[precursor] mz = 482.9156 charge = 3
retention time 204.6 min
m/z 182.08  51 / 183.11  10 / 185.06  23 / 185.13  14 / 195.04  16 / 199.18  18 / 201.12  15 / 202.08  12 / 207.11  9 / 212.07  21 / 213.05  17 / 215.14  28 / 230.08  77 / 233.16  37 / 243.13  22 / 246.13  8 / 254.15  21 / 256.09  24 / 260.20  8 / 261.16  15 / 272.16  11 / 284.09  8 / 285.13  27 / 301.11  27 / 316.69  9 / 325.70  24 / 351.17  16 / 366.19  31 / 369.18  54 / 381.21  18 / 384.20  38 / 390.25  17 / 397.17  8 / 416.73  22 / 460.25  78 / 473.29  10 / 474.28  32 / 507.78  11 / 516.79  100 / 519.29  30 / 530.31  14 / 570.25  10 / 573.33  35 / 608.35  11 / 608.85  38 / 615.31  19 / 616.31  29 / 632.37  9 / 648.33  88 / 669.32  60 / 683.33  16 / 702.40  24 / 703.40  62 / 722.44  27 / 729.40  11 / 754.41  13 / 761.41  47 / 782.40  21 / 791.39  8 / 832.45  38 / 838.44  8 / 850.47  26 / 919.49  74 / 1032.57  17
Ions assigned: {"int LS-18": 183.11, "int AL": 185.13, "int LS": 201.12, "a2": 202.08, "b2-18": 212.07, "b2-17": 213.05, "int IE-28": 215.14, "b2": 230.08, "int IE": 243.13, "int LSA-18": 254.15, "int LSA": 272.16, "b3-17": 284.09, "b3": 301.11, "y6^2": 381.21, "y3": 390.25, "b4-17": 397.17, "y7^2": 416.73, "y8^2": 460.25, "y9-18^2": 507.78, "y9^2": 516.79, "y4": 519.29, "y10^2": 573.33, "y11^2": 608.85, "y5": 648.33, "y6": 761.41, "y7": 832.45, "y8": 919.49, "y9": 1032.57}
Candidate: DNALLSAIEESRK at M+1 (confidence 0.90)
Elemental formula: C60H104N18O23
Calculated mass: 1444.7522 Da
Matched intensity: 52%
Bonds covered: 9 of 12
Source protein: Nuclear pore complex protein Nup93 (NUP93, Q8N1F7)
Measured neutral mass: 1445.725 Da (M+1 peak)
Order taken from the database: D1-N2, S11-K13

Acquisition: Taxon: Homo sapiens. Sample conditions: material: cell lysate tryptic digest; method: 1D RP UHPLC-MS/MS, 480 min gradient. The proteins had been digested by trypsin. Fragmentation technique: HCD.